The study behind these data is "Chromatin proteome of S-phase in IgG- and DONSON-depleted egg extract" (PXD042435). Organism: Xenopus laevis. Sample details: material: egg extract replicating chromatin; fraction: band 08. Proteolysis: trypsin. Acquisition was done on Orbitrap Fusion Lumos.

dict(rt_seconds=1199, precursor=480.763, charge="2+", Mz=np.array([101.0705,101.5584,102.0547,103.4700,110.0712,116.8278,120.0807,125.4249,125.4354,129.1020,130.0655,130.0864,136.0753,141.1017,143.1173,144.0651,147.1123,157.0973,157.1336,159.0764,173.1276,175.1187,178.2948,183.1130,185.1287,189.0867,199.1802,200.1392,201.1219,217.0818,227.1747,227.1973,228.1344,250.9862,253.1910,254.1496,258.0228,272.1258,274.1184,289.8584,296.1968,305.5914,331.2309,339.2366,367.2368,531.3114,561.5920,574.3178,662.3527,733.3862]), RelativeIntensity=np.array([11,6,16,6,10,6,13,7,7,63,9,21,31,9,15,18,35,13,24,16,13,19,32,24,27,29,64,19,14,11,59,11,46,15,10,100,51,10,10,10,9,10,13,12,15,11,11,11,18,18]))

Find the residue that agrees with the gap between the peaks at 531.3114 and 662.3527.
A gap of 131.0413 fits methionine (M), residue mass 131.0405.

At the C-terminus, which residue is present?
Lysine (K)

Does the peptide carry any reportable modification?
No, there is none to report.

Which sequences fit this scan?
GGIAMAEALK
Certainty: secure

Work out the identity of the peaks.
y1+ 147.1123; y3+ 331.2309; y5+ 531.3114; y6+ 662.3527; y7+ 733.3862; b3+ 228.1344; y1-H2O+ 129.1020; y1-NH3+ 130.0864; a3+ 200.1392; imm(E) 102.0547

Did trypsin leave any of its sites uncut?
No missed cleavages.